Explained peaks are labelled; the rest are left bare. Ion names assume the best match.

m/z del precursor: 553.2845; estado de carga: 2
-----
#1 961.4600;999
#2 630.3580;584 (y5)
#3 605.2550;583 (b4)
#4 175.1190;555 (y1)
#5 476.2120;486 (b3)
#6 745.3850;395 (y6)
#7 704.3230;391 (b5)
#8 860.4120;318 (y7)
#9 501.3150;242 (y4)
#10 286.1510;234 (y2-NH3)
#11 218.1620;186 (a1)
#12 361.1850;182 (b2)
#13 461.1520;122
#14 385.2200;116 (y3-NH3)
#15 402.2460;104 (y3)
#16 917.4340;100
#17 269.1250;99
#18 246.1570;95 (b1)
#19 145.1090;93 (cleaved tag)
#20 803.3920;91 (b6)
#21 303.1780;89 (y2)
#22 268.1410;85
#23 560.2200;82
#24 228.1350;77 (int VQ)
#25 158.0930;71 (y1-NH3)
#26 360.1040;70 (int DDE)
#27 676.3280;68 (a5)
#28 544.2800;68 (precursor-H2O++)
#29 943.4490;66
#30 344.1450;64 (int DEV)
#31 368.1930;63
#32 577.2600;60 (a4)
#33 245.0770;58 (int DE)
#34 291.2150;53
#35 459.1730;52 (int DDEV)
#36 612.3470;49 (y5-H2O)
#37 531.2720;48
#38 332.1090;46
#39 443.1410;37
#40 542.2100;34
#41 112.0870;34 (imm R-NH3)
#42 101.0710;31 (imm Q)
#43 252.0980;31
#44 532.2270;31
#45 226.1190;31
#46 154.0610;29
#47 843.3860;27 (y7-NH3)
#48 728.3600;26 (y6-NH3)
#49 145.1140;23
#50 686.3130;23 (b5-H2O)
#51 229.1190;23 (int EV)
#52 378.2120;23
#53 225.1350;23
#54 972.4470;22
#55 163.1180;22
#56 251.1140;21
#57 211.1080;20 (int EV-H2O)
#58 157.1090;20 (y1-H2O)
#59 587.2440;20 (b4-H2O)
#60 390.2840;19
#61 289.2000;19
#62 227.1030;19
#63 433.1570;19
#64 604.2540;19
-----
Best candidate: [iTRAQ4plex]-TDDEVVQR, 99%
Mods: an iTRAQ 4-plex tag on the N-terminus
Monoisotopic mass: 1104.5533 Da
Precursor error: +1.0 ppm
Intensity explained: 72%
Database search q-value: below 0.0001
From protein: Endoplasmin (Hsp90b1, P08113)
Residues: 44-51
Species: Mus musculus
Residues the ladder does not order: none

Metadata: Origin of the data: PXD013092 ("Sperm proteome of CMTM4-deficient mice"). This sample is of Mus musculus origin. Digest: trypsin. The mass spectrometer used for acquisition was Q Exactive.